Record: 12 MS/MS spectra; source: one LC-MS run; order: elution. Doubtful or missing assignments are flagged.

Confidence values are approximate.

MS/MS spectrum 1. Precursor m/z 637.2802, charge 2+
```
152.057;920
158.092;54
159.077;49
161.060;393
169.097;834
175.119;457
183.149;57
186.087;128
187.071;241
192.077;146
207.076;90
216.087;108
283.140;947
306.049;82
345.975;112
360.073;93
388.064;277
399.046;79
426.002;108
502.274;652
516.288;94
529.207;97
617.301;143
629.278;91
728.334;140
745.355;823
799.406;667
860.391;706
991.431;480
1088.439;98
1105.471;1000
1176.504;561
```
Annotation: nothing assigned
First choice: none found

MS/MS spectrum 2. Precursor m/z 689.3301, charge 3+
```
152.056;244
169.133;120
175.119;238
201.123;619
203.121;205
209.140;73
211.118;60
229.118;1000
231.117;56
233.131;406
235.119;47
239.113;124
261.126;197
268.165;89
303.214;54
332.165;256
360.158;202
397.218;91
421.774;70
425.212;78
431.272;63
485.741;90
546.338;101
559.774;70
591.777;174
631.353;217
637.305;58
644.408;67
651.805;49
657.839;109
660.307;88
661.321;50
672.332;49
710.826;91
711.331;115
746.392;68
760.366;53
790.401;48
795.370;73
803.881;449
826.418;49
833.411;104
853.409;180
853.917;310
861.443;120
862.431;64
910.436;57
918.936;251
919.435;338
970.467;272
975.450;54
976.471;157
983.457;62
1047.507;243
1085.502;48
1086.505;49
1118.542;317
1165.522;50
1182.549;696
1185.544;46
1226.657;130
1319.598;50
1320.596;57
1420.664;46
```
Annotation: {"175.119": "y1", "201.123": "a2", "203.121": "internal-MV-CO", "211.118": "internal-TH-CO", "229.118": "b2", "231.117": "internal-MV", "235.119": "internal-HP", "239.113": "internal-TH", "303.214": "y2", "332.165": "a3", "360.158": "b3", "425.212": "internal-SVTH", "431.272": "y3", "485.741": "y8 2+", "591.777": "y10 2+", "631.353": "y5", "660.307": "b12 2+", "710.826": "y12 2+", "711.331": "y12 2+ 13C", "760.366": "y13 2+", "795.370": "y14-NH3 2+", "803.881": "y14 2+", "833.411": "y7", "853.409": "y15 2+", "853.917": "y15 2+ 13C", "918.936": "y16 2+", "919.435": "y16 2+ 13C", "970.467": "y8", "983.457": "y17 2+", "1085.502": "y9", "1086.505": "y9 13C", "1165.522": "y10-NH3", "1182.549": "y10", "1319.598": "b12", "1320.596": "b12 13C", "1420.664": "y12"}
First choice: VEMVSVTHPDHSDAEQKR isolated at M+1 (high, 90%)
Backbone bonds with an ion: 15 of 17

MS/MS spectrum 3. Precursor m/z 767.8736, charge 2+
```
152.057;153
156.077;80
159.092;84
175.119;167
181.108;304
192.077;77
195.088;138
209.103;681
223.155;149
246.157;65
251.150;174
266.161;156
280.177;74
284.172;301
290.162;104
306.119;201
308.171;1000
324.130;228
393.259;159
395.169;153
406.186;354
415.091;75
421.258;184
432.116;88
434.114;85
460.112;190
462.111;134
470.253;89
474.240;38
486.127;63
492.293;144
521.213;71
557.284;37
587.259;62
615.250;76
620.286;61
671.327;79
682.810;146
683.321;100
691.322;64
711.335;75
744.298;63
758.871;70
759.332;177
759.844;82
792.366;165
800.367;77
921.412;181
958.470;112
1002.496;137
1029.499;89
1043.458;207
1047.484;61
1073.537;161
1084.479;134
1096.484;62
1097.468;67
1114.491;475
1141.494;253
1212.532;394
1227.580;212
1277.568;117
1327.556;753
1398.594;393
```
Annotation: {"159.092": "W immonium", "266.161": "y2-H2O", "280.177": "a3", "284.172": "y2", "290.162": "b3-H2O", "308.171": "b3", "393.259": "a4", "421.258": "b4", "470.253": "y3", "492.293": "b5", "557.284": "y4", "671.327": "y5", "711.335": "y12 2+", "758.871": "precursor-H2O 2+", "800.367": "y6", "1043.458": "y8", "1047.484": "b10-H2O", "1096.484": "y9-H2O", "1097.468": "y9-NH3", "1114.491": "y9", "1227.580": "y10"}
First choice: LGHLANEENSWHK (very high, 99%)
Backbone bonds with an ion: 9 of 12
Source protein: TRAP dicarboxylate transporter, DctP subunit, putative (SPO1721, Q5LSP4)
Apparently also in the isolation window: HADAGYETAVDC[+57.0215]AR, charge 2, m/z 768.33; its peaks: y1 175.119, b2 209.103, y2 246.157, b3 324.130, b4 395.169, y3 406.186, y4 521.213, b6 615.250, y5 620.286, y6 691.322, b7 744.298, y7 792.366, y8 921.412, y9 1084.479, y10 1141.494, y11 1212.532, y12 1327.556, y13 1398.594

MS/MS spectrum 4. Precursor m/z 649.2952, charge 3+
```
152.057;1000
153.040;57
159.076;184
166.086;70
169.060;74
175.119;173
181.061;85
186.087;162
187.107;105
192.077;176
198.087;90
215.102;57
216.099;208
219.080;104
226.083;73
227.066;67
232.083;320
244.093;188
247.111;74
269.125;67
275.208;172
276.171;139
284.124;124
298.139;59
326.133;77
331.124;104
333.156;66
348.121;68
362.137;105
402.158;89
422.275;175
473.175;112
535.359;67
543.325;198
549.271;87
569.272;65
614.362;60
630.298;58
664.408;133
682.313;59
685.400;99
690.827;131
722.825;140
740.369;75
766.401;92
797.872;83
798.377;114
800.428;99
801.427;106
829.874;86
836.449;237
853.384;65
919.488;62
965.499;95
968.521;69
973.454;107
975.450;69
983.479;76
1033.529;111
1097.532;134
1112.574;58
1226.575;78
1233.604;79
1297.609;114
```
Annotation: nothing assigned
First choice: unidentified
Seems to contain ions of: ASQDVM[+15.9949]AENM[+15.9949]GDELFKK, charge 3, m/z 648.96; its peaks: b2 159.076, y2 275.208, y3 422.275, y4 535.359, y7 836.449, y9 1097.532, y10 1226.575, y11 1297.609

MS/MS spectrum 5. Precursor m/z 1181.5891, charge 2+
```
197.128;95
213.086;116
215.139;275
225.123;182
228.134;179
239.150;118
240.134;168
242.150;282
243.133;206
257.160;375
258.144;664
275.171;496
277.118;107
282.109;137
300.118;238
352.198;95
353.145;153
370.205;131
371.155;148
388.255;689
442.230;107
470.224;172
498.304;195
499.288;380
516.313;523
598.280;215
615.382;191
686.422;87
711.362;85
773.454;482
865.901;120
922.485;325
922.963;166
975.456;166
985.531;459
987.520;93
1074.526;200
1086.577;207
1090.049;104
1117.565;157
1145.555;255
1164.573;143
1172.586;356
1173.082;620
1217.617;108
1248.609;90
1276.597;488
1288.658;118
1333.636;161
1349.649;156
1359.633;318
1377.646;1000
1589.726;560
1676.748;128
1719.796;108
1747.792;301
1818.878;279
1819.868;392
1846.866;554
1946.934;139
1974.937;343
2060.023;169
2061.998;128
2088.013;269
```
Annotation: {"213.086": "internal-PD", "215.139": "a2", "225.123": "b2-H2O", "228.134": "internal-VQ", "242.150": "internal-QL", "243.133": "b2", "257.160": "y2-H2O", "258.144": "y2-NH3", "275.171": "y2", "277.118": "internal-FE", "282.109": "internal-PDS-H2O", "300.118": "internal-PDS", "370.205": "internal-QLQ", "371.155": "internal-PDSA", "388.255": "y3", "470.224": "internal-PDSAV", "498.304": "y4-H2O", "499.288": "y4-NH3", "516.313": "y4", "598.280": "internal-PDSAVQ", "615.382": "y5", "686.422": "y6", "773.454": "y7", "975.456": "b8", "985.531": "y9", "1074.526": "b9", "1086.577": "y10", "1117.565": "a10", "1145.555": "b10", "1172.586": "precursor-H2O 2+", "1173.082": "precursor-NH3 2+", "1217.617": "y11", "1248.609": "a11", "1276.597": "b11", "1288.658": "y12", "1349.649": "a12", "1359.633": "b12-H2O", "1377.646": "b12", "1589.726": "b14", "1676.748": "b15", "1719.796": "a16", "1747.792": "b16", "1818.878": "a17", "1819.868": "a17 13C", "1846.866": "b17", "1946.934": "a18", "1974.937": "b18", "2060.023": "a19", "2088.013": "b19"}
First choice: EIFEGENRVAMTPDSAVQLQK (very high, 99%)
Backbone bonds with an ion: 12 of 20
Source protein: NAD(P) transhydrogenase subunit alpha (pntA, Q5LPM8)

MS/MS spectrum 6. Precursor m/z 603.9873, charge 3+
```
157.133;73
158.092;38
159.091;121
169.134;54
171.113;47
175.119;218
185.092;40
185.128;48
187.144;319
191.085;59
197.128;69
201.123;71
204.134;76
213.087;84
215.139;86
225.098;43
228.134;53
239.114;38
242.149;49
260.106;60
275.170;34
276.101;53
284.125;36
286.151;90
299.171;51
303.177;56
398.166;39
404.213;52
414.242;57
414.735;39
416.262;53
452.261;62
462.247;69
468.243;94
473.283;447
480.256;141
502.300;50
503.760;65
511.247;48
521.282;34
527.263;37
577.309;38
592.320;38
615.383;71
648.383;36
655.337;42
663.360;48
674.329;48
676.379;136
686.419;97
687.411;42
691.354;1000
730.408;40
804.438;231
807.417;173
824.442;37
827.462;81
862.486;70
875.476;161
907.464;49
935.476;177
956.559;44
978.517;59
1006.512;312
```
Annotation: {"157.133": "internal-AL-CO", "158.092": "y1-NH3", "169.134": "internal-PV-CO", "171.113": "internal-GL", "175.119": "y1", "185.128": "internal-AL", "187.144": "internal-LT-CO", "197.128": "internal-PV", "201.123": "internal-IS", "215.139": "internal-LT", "239.114": "internal-TH", "242.149": "b3", "260.106": "internal-MQ", "276.101": "internal-SMG", "286.151": "y2-NH3", "299.171": "internal-GLQ", "303.177": "y2", "404.213": "b8 2+", "416.262": "y3", "452.261": "a5", "462.247": "b5-H2O", "468.243": "b9 2+", "473.283": "y4", "480.256": "b5", "503.760": "b10 2+", "527.263": "internal-PVMQA", "577.309": "b6", "648.383": "a7", "674.329": "y6-NH3", "676.379": "b7", "691.354": "y6", "804.438": "y7", "807.417": "b8", "875.476": "y8", "935.476": "b9", "978.517": "a10", "1006.512": "b10"}
First choice: GALTHPVMQAISMGLQR (very high, 99%)
Backbone bonds with an ion: 12 of 16
Source protein: Hydrolase, alpha/beta fold family (SPO3157, Q5LNP6)

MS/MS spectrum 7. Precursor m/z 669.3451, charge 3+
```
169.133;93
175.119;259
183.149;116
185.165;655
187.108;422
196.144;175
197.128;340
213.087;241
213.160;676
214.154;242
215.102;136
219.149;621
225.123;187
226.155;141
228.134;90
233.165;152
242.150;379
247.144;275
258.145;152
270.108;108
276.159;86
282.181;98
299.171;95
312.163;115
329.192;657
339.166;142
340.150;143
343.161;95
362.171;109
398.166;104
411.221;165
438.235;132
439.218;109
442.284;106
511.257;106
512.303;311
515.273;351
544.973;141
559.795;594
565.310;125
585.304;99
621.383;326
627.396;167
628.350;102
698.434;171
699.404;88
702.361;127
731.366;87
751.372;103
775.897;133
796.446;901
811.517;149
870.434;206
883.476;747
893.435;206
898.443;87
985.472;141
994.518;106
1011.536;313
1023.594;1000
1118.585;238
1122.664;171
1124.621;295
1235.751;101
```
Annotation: {"214.154": "a2", "225.123": "b2-NH3", "242.150": "b2", "258.145": "y2-H2O", "270.108": "internal-GDP", "276.159": "y2", "339.166": "b3-H2O", "340.150": "b3-NH3", "362.171": "internal-DVF", "438.235": "b4-H2O", "439.218": "b4-NH3", "559.795": "y9 2+", "585.304": "b5-H2O", "702.361": "y12 2+", "775.897": "y13 2+", "870.434": "b8-H2O", "893.435": "y7", "1118.585": "y9"}
First choice: QIDVFLGDPKNDQFLEK (high, 90%)
Backbone bonds with an ion: 6 of 16
Source protein: ABC-three component systems C-terminal domain-containing protein (SPO1234, Q5LU24)
Apparently also in the isolation window: FVAGPDGQLVPDIAGKLPGR, charge 3, m/z 669.71; its peaks: y1 175.119, b2 247.144, y3 329.192, y6 627.396, y7 698.434, y8 811.517, y10 1023.594, y11 1122.664, y12 1235.751

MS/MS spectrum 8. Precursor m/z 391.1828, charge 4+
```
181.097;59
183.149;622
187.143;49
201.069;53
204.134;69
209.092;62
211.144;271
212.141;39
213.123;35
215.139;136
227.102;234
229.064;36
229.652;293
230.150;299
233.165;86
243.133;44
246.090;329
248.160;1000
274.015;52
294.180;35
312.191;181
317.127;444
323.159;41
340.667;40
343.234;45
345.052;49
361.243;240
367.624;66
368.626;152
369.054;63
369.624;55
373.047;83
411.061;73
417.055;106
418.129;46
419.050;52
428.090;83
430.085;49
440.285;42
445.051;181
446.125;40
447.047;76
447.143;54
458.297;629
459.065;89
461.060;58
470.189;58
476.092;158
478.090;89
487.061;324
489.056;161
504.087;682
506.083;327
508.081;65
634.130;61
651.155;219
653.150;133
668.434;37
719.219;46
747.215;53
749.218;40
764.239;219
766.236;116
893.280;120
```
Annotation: nothing assigned
First choice: no peptide assigned

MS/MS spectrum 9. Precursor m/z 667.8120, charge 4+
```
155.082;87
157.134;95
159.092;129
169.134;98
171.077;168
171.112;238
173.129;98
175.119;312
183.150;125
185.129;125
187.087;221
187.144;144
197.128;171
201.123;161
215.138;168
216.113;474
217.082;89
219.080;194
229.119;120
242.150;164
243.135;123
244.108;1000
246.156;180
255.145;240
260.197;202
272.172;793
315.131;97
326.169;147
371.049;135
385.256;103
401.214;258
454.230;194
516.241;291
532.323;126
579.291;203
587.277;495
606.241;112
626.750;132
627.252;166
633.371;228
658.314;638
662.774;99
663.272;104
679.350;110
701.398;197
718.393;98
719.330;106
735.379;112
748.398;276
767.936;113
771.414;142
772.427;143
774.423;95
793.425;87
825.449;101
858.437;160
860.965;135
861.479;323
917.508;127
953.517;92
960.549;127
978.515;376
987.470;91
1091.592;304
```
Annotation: nothing assigned
First choice: none found
Seems to contain ions of: DMPVEQPAGLVLDTFLPR, charge 3, m/z 666.68; its peaks: y1 175.119, y2 272.172, y3 385.256, y4 532.323, y5 633.371, y6 748.398, y7 861.479, y8 960.549

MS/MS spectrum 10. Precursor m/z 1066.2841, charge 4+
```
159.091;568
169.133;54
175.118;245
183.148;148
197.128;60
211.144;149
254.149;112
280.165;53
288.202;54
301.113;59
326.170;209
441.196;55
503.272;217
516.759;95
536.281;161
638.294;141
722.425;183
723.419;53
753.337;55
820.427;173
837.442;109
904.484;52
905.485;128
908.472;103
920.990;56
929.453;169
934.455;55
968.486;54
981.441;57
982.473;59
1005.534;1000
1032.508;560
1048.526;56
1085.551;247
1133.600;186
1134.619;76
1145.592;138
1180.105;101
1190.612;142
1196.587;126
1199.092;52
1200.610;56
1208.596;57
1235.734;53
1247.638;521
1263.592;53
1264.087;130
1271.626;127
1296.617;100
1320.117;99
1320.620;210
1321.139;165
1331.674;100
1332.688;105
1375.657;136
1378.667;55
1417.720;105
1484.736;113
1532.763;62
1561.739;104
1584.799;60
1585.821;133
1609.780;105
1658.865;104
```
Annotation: nothing assigned
First choice: no reliable match

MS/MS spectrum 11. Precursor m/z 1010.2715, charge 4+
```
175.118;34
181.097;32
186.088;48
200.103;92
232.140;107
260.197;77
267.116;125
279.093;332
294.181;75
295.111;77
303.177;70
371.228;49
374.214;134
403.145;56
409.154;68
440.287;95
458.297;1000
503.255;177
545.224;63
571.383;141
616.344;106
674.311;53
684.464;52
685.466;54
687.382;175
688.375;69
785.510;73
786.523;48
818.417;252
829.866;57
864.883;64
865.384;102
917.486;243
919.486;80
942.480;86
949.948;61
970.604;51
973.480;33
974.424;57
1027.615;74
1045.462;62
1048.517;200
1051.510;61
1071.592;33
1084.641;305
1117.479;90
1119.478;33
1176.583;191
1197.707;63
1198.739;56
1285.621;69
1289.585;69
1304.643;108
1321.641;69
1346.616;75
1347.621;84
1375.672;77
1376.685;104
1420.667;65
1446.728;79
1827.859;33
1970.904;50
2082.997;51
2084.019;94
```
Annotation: nothing assigned
First choice: none found
Seems to contain ions of: MYNFEFERPGSVAEAVAALKTEEAQALGGGQTLIPTLK, charge 4, m/z 1010.02; its peaks: y2 260.197, b2 295.111, b3 409.154, y4 458.297, y5 571.383, y6 684.464, y7 785.510, y10 1027.615, y11 1084.641, b8 1117.479, b19 2082.997

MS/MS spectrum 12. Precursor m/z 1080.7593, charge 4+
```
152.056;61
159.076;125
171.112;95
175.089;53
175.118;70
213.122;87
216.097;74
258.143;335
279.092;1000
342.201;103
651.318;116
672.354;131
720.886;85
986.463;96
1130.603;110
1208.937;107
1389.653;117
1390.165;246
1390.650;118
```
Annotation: nothing assigned
First choice: no confident match

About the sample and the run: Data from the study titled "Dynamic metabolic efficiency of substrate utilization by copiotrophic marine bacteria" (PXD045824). Species in the dataset: Alteromonas macleodii and Ruegeria pomeroyi DSS-3. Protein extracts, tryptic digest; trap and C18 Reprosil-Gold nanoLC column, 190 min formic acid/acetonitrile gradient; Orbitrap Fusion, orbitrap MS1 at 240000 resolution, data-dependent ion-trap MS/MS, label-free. Sample details: strain: DSS-3; material: cells; medium: glucose + acetate. Enzyme used for proteolysis: trypsin. The instrument in this experiment was Orbitrap Fusion.